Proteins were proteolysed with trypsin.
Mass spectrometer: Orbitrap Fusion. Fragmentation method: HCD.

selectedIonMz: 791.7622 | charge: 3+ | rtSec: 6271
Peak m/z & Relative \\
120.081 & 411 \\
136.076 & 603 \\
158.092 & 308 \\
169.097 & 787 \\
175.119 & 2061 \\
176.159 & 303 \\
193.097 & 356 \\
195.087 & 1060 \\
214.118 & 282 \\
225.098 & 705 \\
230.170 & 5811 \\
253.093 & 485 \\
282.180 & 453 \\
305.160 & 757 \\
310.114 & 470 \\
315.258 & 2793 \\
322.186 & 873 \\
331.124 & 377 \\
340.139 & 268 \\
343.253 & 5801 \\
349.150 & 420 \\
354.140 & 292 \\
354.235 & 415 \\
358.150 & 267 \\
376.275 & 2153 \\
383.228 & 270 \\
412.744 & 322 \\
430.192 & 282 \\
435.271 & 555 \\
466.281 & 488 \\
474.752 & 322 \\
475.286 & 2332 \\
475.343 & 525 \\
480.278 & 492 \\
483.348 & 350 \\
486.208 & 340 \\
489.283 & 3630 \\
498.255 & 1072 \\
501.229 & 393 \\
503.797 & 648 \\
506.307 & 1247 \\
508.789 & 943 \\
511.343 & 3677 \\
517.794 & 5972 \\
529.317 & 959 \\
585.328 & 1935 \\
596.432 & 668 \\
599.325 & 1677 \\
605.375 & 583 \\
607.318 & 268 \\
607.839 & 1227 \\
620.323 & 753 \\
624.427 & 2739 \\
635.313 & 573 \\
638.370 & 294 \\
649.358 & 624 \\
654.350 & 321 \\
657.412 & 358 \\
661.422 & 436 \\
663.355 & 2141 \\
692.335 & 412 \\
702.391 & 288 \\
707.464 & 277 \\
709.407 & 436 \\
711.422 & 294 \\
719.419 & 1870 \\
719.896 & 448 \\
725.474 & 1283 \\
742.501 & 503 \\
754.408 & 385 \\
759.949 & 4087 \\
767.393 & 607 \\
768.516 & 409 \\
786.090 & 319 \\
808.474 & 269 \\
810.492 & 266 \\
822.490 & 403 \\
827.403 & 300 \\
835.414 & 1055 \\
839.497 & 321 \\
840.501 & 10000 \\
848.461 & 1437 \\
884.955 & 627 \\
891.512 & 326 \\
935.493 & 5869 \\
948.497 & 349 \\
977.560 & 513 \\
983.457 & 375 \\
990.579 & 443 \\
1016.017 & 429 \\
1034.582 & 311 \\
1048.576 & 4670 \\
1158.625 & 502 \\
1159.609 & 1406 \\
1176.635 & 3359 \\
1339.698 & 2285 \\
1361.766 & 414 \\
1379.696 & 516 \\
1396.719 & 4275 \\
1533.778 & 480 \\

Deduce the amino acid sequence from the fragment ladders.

Precursor record: m/z 791.7622 | charge 3+ | neutral mass 2372.265 Da.

y series, read from the C-terminus, starting from water plus a proton (19.018):
y1 175.119: +156.101 = R
y2 322.186: +147.067 = F
y3 435.271: +113.085 = L/I
y4 506.307: +71.036 = A
y5 605.375: +99.068 = V
y6 719.419: +114.044 = N
y7 848.461: +129.042 = E
y8 935.493: +87.032 = S
y9 1048.576: +113.083 = L/I
y10 1176.635: +128.059 = Q
y11 1339.698: +163.063 = Y
y12 1396.719: +57.021 = G
y13 1533.778: +137.059 = H
From the final y ion to the full peptide (MH+): 839.49 = a gap, not read here

We read the b series from the N-terminus, starting from a proton (1.007):
b1 343.253: +342.246 = L/I with the terminal +229.16
b3 511.343: +168.090 = a gap that fits A + P (order open)
b4 624.427: +113.084 = L/I
b5 725.474: +101.047 = T
b6 840.501: +115.027 = D
b7 977.560: +137.059 = H
b8 1034.582: +57.022 = G

Sequence with mass gaps: [TMT6plex]-L[168.090 Da]LTDHGYQLSENVALFR. Each L may be isoleucine.

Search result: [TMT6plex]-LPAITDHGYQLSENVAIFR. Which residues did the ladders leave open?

PA weighs 168.090, for the gap of 168.090.
The whole peptide comes to 2372.269 Da, against 2372.265 measured.

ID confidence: 0.99
Peak labels:
* 120.081 = Imm-F
* 136.076 = Imm-Y
* 158.092 = y(1)-NH3
* 169.097 = int. PA
* 175.119 = y(1)
* 195.087 = int. HG
* 214.118 = int. NV
* 225.098 = int. DH-CO
* 230.170 = tag ion
* 253.093 = int. DH
* 282.180 = int. PAI
* 305.160 = y(2)-NH3
* 310.114 = int. DHG
* 315.258 = a(1)
* 322.186 = y(2)
* 331.124 = int. SEN
* 343.253 = b(1)
* 349.150 = int. GYQ
* 354.140 = int. TDH
* 358.150 = int. HGY
* 383.228 = int. PAIT
* 430.192 = int. SENV
* 435.271 = y(3)
* 480.278 = b(7)-H2O++
* 483.348 = a(3)
* 486.208 = int. HGYQ
* 489.283 = b(7)++
* 498.255 = int. PAITD
* 506.307 = y(4)
* 508.789 = b(8)-H2O++
* 511.343 = b(3)
* 517.794 = b(8)++
* 596.432 = a(4)
* 599.325 = b(9)++
* 605.375 = y(5)
* 624.427 = b(4)
* 635.313 = int. PAITDH
* 654.350 = b(10)-H2O++
* 663.355 = b(10)++
* 702.391 = y(6)-NH3
* 707.464 = b(5)-H2O
* 719.419 = y(6)
* 719.896 = b(11)++
* 725.474 = b(5)
* 754.408 = b(12)-H2O++
* 767.393 = y(13)++
* 786.090 = prec-NH3+++
* 822.490 = b(6)-H2O
* 840.501 = b(6)
* 848.461 = y(7)
* 884.955 = b(14)++
* 935.493 = y(8)
* 977.560 = b(7)
* 1016.017 = y(18)++
* 1034.582 = b(8)
* 1048.576 = y(9)
* 1158.625 = y(10)-H2O
* 1159.609 = y(10)-NH3
* 1176.635 = y(10)
* 1339.698 = y(11)
* 1379.696 = y(12)-NH3
* 1396.719 = y(12)
* 1533.778 = y(13)